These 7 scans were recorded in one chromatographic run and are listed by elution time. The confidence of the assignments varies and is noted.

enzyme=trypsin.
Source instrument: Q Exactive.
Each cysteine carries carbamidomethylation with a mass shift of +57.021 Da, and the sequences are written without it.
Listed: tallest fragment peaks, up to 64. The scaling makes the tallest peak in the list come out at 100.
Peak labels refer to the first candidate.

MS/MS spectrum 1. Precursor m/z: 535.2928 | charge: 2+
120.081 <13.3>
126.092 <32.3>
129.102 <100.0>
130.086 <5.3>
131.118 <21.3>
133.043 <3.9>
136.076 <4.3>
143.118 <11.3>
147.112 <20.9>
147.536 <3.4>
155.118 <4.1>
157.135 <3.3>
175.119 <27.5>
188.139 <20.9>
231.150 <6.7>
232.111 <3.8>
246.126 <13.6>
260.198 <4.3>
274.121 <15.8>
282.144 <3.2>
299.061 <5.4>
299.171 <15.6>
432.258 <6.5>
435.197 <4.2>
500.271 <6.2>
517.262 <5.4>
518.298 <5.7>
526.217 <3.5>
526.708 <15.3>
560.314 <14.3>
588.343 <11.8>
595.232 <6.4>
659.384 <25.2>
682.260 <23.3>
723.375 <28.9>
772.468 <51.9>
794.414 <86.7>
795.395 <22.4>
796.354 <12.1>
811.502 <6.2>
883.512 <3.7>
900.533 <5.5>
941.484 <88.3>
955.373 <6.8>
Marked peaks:
mz,ion
175.12,y(1) +R
432.26,y(4) +TGV
560.31,y(5) +Q
723.38,y(6) +Y
794.41,y(7) +A
941.48,y(8) +F
120.08,imm. F
136.08,imm. Y
Likeliest peptide: KFAYQTGVR [99%]
Precursor error: -0.5 ppm; Explained intensity: 35%

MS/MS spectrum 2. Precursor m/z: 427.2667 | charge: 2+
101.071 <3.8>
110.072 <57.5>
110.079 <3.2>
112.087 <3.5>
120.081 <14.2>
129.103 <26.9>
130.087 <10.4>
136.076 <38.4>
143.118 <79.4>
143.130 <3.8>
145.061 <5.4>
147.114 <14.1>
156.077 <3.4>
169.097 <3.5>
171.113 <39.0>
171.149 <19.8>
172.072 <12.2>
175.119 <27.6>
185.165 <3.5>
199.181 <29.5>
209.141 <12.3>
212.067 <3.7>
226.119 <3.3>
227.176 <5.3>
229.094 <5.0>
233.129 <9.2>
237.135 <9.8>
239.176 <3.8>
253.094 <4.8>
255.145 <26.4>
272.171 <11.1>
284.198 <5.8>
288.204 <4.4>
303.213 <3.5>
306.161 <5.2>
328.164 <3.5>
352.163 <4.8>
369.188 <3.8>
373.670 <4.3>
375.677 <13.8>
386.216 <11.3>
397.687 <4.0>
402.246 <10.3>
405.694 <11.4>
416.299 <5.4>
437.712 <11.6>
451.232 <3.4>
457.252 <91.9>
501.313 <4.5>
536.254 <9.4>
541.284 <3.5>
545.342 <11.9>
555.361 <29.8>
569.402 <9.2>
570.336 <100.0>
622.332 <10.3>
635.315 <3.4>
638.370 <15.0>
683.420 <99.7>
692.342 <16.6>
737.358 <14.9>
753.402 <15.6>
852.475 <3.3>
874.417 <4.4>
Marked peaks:
mz,ion
175.12,y(1) +R
272.17,y(2) +P
386.22,y(3) +N
457.25,y(4) +A
570.34,y(5) +I
683.42,y(6) +I
171.11,b(2) +AV
284.20,b(3) +I
255.15,y(2)-NH3
369.19,y(3)-NH3
143.12,a(2)
199.18,II-CO internal
227.18,II internal
112.09,imm. R-NH3
Likeliest peptide: AVIIANPR [95%]
Precursor error: +0.8 ppm; Explained intensity: 51%

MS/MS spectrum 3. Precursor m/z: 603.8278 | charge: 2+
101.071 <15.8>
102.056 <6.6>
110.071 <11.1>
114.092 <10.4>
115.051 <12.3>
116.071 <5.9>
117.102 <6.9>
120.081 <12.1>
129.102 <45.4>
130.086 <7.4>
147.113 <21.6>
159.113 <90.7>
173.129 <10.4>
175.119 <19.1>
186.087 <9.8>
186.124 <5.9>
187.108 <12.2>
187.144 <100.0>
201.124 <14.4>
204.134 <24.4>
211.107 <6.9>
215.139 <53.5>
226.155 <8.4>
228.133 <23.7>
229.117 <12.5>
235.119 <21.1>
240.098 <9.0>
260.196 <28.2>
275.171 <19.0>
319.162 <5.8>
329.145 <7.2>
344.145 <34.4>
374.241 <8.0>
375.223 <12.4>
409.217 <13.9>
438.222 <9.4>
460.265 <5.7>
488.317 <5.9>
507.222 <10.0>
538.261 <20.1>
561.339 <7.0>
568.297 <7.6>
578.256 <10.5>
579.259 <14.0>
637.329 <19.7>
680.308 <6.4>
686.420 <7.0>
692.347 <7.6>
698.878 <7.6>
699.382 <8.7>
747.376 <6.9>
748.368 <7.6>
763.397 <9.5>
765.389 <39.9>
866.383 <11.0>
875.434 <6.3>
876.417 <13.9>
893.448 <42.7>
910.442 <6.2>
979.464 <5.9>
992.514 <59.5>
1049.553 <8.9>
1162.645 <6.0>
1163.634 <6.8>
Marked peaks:
mz,ion
175.12,y(1) +R
409.22,y(3) +AY
538.26,y(4) +E
637.33,y(5) +V
765.39,y(6) +Q
893.45,y(7) +Q
992.51,y(8) +V
215.14,b(2) +TI
747.38,y(6)-H2O
748.37,y(6)-NH3
875.43,y(7)-H2O
876.42,y(7)-NH3
438.22,y(7)-H2O²⁺
187.14,a(2)
101.07,imm. Q
102.06,imm. E
Likeliest peptide: TIVQQVEAYR [99%]
Precursor error: +0.5 ppm; Explained intensity: 40%

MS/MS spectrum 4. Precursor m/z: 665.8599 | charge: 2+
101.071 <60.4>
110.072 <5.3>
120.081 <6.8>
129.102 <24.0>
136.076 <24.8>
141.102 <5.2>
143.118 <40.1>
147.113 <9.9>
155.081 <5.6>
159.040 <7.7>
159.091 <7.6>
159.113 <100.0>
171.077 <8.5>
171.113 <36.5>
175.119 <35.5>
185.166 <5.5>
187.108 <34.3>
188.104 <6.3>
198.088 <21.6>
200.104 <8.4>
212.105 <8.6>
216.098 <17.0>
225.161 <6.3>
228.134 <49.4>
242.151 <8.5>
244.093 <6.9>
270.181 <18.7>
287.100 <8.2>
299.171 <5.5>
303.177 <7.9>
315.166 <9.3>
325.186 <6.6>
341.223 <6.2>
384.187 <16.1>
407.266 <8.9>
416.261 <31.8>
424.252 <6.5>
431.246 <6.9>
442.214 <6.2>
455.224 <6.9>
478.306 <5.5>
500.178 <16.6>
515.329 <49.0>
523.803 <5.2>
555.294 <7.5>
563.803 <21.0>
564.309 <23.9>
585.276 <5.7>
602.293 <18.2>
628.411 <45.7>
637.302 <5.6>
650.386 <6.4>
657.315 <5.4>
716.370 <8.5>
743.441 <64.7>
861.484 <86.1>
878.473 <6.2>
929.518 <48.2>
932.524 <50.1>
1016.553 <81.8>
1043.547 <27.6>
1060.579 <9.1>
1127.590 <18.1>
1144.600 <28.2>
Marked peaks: -
Likeliest peptide: unassigned

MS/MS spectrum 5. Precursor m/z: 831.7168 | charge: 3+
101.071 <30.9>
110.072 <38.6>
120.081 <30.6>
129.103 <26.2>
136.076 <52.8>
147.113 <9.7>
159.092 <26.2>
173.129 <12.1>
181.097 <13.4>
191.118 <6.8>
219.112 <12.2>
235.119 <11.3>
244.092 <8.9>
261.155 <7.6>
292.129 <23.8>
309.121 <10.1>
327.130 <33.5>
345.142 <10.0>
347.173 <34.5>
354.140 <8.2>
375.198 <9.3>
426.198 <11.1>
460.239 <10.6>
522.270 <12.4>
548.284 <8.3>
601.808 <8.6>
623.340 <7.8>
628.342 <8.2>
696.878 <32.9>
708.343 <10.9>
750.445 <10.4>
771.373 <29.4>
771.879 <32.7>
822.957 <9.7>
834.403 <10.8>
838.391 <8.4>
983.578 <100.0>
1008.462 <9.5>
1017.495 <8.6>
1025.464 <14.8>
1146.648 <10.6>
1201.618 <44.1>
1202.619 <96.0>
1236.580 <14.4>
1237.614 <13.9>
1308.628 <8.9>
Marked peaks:
mz,ion
147.11,y(1) +K
261.16,y(2) +N
375.20,y(3) +N
522.27,y(4) +F
708.34,y(5) +W
1236.58,y(11)
771.37,y(14)²⁺ +PHA
1025.46,y(18)²⁺
244.09,b(3) +GDA
345.14,b(4) +T
129.10,y(1)-H2O
327.13,b(4)-H2O
426.20,b(5)-H2O
110.07,imm. H
120.08,imm. F
136.08,imm. Y
159.09,imm. W
771.88,y(14)²⁺+i
Likeliest peptide: GDATVTYEDPHAASAAVEWFNNK [90%]
Precursor error: +1.7 ppm; Explained intensity: 40%

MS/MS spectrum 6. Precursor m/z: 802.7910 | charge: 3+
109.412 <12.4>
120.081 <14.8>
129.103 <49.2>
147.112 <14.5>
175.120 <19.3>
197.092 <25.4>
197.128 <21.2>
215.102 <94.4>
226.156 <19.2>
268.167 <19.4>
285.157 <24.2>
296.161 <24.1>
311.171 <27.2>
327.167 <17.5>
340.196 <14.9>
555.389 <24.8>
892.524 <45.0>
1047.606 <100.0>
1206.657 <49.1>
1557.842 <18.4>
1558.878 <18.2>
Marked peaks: -
Likeliest peptide: no peptide assigned

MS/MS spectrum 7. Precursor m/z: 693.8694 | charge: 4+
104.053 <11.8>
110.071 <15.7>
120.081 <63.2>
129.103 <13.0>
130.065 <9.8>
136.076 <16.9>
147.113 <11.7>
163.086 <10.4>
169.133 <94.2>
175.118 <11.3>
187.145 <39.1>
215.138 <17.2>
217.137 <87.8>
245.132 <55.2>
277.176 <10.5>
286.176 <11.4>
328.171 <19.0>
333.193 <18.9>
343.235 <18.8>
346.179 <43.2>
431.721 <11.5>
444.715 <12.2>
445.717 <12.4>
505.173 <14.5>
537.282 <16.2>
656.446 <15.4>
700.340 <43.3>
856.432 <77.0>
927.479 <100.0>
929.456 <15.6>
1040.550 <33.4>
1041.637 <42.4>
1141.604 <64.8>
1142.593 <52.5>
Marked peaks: -
Likeliest peptide: no reliable match